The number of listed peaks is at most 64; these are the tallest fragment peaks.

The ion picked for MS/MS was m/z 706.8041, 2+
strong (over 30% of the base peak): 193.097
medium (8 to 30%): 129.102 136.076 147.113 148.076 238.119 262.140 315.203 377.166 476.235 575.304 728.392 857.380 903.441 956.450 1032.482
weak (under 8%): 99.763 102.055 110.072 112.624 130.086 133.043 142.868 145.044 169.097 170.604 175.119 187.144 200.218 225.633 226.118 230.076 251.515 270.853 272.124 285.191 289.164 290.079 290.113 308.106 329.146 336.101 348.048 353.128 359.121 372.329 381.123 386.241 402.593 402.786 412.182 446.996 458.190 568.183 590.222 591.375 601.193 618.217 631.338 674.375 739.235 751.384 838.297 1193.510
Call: (+57.02)-YC(+57.02)EDNVVVDDK
Match confidence: 90%
Other contenders: n/a
Mods: carbamidomethylation on the N-terminus and carbamidomethylation on C2
Formula: C58H89N15O24S
Monoisotopic mass: 1411.5926 Da
Intensity explained: 61%
Protein: Family C56 non-peptidase homologue (C56 family) (G4VDR4)
Residues: 136-146
Organism: Schistosoma mansoni
Neutral mass: 1411.594 Da
Peak labels: 102.055 (Imm-E) | 129.102 (y_1-H2O+) | 130.086 (y_1-NH3+) | 133.043 (Imm-C(cam)) | 136.076 (Imm-Y) | 147.113 (y_1+) | 193.097 (a_1+) | 230.076 (int DN) | 262.140 (y_2+) | 290.079 (int C(+57.02)E) | 329.146 (int DNV) | 353.128 (a_2+) | 359.121 (int EDN) | 377.166 (y_3+) | 381.123 (b_2+) | 458.190 (int EDNV) | 476.235 (y_4+) | 575.304 (y_5+) | 674.375 (y_6+) | 739.235 (b_5+) | 838.297 (b_6+) | 903.441 (y_8+) | 1032.482 (y_9+)

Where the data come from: Sample source (organism): Schistosoma mansoni. Cleavage enzyme: trypsin.